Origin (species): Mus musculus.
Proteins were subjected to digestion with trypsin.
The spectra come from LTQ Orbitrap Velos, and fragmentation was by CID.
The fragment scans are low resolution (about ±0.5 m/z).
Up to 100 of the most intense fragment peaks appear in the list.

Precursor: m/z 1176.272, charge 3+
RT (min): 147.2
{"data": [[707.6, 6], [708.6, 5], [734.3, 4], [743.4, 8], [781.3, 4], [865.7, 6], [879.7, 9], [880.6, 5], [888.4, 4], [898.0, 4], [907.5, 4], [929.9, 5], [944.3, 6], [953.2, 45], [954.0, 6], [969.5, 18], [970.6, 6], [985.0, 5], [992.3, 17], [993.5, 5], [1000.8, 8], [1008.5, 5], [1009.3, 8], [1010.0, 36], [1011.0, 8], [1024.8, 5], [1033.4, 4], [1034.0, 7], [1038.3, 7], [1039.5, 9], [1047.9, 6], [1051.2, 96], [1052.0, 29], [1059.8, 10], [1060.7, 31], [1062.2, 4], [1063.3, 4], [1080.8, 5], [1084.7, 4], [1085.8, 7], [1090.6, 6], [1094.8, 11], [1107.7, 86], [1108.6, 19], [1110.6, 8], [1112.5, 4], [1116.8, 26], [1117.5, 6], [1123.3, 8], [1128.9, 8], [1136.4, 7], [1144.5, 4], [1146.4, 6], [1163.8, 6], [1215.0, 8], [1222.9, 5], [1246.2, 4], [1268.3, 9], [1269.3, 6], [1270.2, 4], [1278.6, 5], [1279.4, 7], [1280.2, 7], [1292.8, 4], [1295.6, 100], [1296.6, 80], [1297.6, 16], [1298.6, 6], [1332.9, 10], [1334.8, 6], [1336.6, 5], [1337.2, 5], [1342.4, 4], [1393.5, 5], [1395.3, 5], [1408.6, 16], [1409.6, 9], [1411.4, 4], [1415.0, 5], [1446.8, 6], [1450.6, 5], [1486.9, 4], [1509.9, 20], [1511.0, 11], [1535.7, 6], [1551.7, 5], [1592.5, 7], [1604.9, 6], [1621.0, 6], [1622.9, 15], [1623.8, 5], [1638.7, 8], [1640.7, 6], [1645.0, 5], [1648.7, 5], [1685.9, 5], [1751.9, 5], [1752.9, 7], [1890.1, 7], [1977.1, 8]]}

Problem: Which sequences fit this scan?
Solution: (tmt)-GYWAGLDASAQTTSHELTIPNDLIGC(nem)IIGR, probability 99%

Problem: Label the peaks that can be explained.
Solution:
ion	m/z
y6	743.4
b15-18^2 or b15-17^2	879.7
b15^2	888.4
b16^2	953.2
y8	969.5
y8+i	970.6
b7	992.3
b7+i	993.5
b17^2	1009.3
y18^2	1039.5
b18-18^2	1051.2
b18^2	1059.8
b19-18^2	1107.7
b19^2	1116.8
y23^2	1268.3
y11-17	1278.6
y11	1295.6
y11+i	1296.6
y12	1408.6
y12+i	1409.6
b12	1450.6
y13	1509.9
y13+i	1511.0
b13	1551.7
y14-18	1604.9
y14	1622.9
y14+i	1623.8
b14	1638.7
y15	1751.9